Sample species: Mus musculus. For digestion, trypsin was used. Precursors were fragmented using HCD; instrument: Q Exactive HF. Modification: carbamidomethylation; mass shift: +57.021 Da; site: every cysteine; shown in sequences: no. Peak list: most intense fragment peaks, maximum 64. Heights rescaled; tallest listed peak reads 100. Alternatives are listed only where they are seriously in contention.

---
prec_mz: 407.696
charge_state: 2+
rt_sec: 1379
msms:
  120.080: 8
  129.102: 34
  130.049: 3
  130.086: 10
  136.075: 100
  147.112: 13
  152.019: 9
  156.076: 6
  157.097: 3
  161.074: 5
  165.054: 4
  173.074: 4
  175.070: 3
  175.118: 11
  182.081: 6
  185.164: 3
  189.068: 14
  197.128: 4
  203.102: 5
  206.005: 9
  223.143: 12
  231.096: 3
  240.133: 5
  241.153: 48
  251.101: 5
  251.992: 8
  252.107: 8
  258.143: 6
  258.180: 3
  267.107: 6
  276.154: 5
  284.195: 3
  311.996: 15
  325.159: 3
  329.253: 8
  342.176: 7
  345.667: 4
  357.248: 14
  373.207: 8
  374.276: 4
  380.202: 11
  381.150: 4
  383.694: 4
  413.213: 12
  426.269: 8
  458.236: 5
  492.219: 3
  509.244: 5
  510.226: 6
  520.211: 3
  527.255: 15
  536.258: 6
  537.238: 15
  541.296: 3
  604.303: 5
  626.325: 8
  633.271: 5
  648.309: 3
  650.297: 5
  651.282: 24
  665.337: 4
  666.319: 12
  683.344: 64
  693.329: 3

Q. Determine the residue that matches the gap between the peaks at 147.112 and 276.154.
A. A difference of 129.042 is observed; it matches glutamate (E), residue mass 129.043.

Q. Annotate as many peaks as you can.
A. y1 147.112; y2 276.154; y3 413.213; y4 527.255; y5 626.325; y6 683.344; y6(2+) 342.176; b2 189.068; y1-H2O 129.102; y1-NH3 130.086; y2-H2O 258.143; y4-H2O 509.244; y4-NH3 510.226; y6-H2O 665.337; y6-NH3 666.319; a2 161.074; internal NHE 381.150

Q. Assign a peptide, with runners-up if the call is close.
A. MGVNHEK, confident, 99%